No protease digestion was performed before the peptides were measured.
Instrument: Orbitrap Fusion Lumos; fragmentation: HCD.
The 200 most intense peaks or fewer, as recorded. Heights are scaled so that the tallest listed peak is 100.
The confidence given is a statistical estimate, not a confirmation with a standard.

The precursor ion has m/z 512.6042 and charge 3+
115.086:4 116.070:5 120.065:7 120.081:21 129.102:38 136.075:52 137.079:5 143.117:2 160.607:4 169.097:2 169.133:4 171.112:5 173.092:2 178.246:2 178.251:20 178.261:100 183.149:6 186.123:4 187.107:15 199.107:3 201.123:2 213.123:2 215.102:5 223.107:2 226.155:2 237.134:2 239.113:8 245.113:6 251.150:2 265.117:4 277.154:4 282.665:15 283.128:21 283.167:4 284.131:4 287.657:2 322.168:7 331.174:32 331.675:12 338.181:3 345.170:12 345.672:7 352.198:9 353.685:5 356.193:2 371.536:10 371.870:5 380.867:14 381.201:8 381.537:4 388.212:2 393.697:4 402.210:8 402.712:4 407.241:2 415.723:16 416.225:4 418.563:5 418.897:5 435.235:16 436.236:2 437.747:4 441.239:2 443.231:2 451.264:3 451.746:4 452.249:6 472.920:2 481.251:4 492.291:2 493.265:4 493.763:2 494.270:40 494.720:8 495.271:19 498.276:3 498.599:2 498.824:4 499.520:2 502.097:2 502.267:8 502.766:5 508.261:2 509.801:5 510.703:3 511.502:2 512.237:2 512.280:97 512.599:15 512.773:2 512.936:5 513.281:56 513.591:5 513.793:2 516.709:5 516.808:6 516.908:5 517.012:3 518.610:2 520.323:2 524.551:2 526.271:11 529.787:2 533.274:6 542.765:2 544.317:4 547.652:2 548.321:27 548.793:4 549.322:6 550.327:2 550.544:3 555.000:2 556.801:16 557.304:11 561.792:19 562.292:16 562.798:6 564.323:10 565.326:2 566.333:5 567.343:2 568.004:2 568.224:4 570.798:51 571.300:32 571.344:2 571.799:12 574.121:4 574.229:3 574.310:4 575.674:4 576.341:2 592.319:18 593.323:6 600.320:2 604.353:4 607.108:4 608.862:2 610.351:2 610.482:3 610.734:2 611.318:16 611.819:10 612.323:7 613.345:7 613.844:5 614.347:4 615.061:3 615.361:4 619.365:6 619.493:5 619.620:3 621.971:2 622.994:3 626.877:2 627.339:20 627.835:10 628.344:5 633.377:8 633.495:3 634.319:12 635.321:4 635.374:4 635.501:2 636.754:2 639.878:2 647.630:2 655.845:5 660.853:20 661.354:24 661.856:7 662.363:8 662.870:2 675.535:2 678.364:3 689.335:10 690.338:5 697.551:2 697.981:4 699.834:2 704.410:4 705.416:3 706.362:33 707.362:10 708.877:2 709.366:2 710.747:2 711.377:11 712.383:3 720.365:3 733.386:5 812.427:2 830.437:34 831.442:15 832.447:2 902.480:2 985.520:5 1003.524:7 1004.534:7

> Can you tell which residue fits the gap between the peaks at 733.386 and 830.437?
For a gap of 97.051, the match is proline (P), with residue mass 97.053.

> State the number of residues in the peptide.
13 residues.

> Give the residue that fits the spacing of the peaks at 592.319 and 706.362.
The observed gap, 114.043, agrees with the residue mass of asparagine (N), 114.043.

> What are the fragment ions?
120.07 → y1 +T
283.13 → y2 +Y
533.27 → y4 +HI
634.32 → y5 +T
733.39 → y6 +V
830.44 → y7 +P
415.72 → y7^2+
592.32 → b5
706.36 → b6 +N
353.69 → b6^2+
402.21 → b7^2+ +P
902.48 → b8 +V
451.75 → b8^2+
1003.52 → b9 +T
502.27 → b9^2+
570.80 → b10^2+ +H
627.34 → b11^2+ +I
708.88 → b12^2+ +Y
265.12 → y2-H2O
812.43 → y7-H2O
574.31 → b5-H2O
287.66 → b5-H2O^2+
689.34 → b6-NH3
345.17 → b6-NH3^2+
393.70 → b7-NH3^2+
443.23 → b8-NH3^2+
985.52 → b9-H2O
493.27 → b9-H2O^2+
561.79 → b10-H2O^2+
564.32 → a5
678.36 → a6
512.60 → prec^3+
338.18 → VTH internal
352.20 → THI internal
435.24 → PVTH internal
451.26 → VTHI internal
548.32 → PVTHI internal
711.38 → PVTHIY internal
136.08 → Y immonium
137.08 → Y immonium iso1
284.13 → y2 iso1
345.67 → b6-NH3^2+ iso1
402.71 → b7^2+ iso1
416.23 → y7^2+ iso1
436.24 → PVTH internal iso1
493.76 → b9-H2O^2+ iso1
502.77 → b9^2+ iso1
512.94 → prec^3+ iso1
549.32 → PVTHI internal iso1
550.33 → PVTHI internal iso2
562.29 → b10-H2O^2+ iso1
562.80 → b10-H2O^2+ iso2
565.33 → a5 iso1
571.30 → b10^2+ iso1
571.80 → b10^2+ iso2
593.32 → b5 iso1
627.84 → b11^2+ iso1
635.32 → y5 iso1
690.34 → b6-NH3 iso1
707.36 → b6 iso1
712.38 → PVTHIY internal iso1
831.44 → y7 iso1
832.45 → y7 iso2
1004.53 → b9 iso1

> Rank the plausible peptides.
RKGSYNPVTHIYT
Conf.: 99%

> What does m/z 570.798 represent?
The ion b10^2+ gives the peak at m/z 570.798; it corresponds to the first 10 residues (RKGSYNPVTH), charge 2+.

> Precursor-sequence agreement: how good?
+1.0 ppm, based on a calculated m/z of 512.6037.